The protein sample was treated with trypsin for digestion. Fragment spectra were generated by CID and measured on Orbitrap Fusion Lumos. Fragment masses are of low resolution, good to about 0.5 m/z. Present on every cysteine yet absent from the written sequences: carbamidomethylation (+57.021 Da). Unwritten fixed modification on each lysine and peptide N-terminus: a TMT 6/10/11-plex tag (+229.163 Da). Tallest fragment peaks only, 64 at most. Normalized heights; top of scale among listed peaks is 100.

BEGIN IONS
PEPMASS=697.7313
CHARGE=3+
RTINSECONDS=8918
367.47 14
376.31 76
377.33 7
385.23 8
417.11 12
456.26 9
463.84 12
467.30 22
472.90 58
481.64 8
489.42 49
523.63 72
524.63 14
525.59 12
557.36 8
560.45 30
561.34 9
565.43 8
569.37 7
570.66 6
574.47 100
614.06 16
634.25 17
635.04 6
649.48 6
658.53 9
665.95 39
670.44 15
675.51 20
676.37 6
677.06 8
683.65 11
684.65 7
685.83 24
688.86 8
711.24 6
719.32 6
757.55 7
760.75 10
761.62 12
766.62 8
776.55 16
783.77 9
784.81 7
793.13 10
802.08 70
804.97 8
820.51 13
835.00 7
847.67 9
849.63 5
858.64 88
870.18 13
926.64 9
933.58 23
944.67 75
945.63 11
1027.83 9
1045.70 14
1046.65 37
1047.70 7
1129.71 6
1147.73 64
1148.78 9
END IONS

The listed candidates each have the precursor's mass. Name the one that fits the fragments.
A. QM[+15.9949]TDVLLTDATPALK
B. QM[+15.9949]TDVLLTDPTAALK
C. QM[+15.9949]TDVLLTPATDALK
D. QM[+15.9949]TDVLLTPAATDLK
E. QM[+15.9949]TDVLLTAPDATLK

The answer is C. The b and y ion matches total 12 for A, 12 for B, 15 for C, 13 for D and 12 for E.

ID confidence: 99%
Fragment matches: 376.31 y1; 377.33 y1 isotope; 463.84 y7-H2O(2+); 472.90 y7(2+); 489.42 y2; 523.63 y8(2+); 560.45 y3; 561.34 y3 isotope; 565.43 b8-H2O(2+); 574.47 b8(2+); 614.06 b9-H2O(2+); 649.48 b10-H2O(2+); 658.53 b10(2+) or y4-NH3; 675.51 y4; 676.37 y4 isotope; 677.06 y11-H2O(2+); 757.55 b12-H2O(2+); 766.62 b12(2+); 776.55 y5; 793.13 b13-H2O(2+); 802.08 b13(2+); 820.51 b5; 847.67 y6; 849.63 b14-H2O(2+); 858.64 b14(2+); 926.64 y7-H2O; 933.58 b6; 944.67 y7; 945.63 y7 isotope; 1045.70 y8; 1046.65 b7; 1047.70 b7 isotope; 1129.71 b8-H2O; 1147.73 b8; 1148.78 b8 isotope